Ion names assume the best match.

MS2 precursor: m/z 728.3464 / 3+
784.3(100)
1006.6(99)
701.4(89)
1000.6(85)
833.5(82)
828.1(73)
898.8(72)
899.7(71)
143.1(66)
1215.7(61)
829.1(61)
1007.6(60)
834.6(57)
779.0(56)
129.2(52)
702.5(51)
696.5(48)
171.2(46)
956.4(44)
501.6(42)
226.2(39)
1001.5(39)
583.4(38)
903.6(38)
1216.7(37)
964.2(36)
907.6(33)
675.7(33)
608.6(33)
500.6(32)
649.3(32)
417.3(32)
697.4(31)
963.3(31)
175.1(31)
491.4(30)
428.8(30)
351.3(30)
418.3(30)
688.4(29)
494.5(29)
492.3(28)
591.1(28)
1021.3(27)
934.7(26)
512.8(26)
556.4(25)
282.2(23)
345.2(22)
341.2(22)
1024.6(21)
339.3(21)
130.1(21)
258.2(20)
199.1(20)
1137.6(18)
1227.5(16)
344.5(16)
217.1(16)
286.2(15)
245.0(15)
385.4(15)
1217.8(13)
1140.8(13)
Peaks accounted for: 675.7 is b12²⁺, 175.1 is y1, 491.4 is y4 or y8²⁺, 688.4 is y6-NH3, 385.4 is b4
Putative peptide: SPAEMVLETLMM(+15.99)ELTGQMR - 40%; SPAEMVLETLM(+15.99)MELTGQMR - 25%; SPAEM(+15.99)VLETLMMELTGQMR - 25%; another sequence or form - 10%
Too few site-determining ions to place the modification firmly.
Source protein: Protein RD3 (RD3, Q7Z3Z2); Position in protein: 20-38; Species: Homo sapiens

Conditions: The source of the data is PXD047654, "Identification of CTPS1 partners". Species: Homo sapiens. Conditions of this sample: strain: HEK293T; material: cells; extract: GFP-Trap immunoprecipitate, on-bead tryptic digest. Digested with trypsin. Mass spectrometer: Orbitrap Fusion. Fragmentation method: HCD. Fragment tolerance: 0.5 m/z.